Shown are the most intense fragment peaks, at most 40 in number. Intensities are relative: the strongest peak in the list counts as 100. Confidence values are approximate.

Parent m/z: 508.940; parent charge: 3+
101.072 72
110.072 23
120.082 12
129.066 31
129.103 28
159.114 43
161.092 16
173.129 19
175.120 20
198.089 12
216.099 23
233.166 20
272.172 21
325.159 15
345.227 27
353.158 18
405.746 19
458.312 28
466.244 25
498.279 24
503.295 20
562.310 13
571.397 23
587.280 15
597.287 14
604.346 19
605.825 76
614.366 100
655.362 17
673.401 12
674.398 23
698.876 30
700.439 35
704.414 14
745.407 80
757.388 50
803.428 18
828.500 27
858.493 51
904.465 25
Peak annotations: 175.120 (y1 +R) | 614.366 (y5) | 745.407 (y6 +M) | 858.493 (y7 +L) | 498.279 (y8++ +H) | 562.310 (y10++ +AG) | 605.825 (y11++ +S) | 655.362 (y12++ +V) | 698.876 (y13++ +S) | 129.066 (b2 +GA) | 216.099 (b3 +S) | 198.089 (b3-H2O) | 325.159 (b8-H2O++) | 101.072 (a2) | 353.158 (int SAGH) | 110.072 (imm H)
Call: GASVSAGHLMPTQLR (99%)
Chemical formula: C64H109N21O20S; Calculated mass: 1523.7878 Da; Backbone bonds with an ion: 9 of 14; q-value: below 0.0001; Protein match: Probable septum site-determining protein MinC (minC, A0A8S0WKK3); Protein's organism: Acididesulfobacillus acetoxydans; Order not fixed by the main ion series: G1-A2, A6-G7, P11-L14

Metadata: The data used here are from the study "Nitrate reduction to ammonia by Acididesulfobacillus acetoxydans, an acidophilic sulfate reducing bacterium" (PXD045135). Species sampled: Acididesulfobacillus acetoxydans. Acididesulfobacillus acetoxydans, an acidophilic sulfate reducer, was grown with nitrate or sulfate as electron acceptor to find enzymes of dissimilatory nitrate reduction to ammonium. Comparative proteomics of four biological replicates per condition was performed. Sample conditions: strain: DSM 29876; material: cells; medium: anoxic basal medium with glycerol and yeast extract; time: mid-exponential phase; treatment: nitrate as electron acceptor (20 mM nitrate). The proteins were cleaved with trypsin. Instrument = Orbitrap Exploris 480; fragmentation = HCD.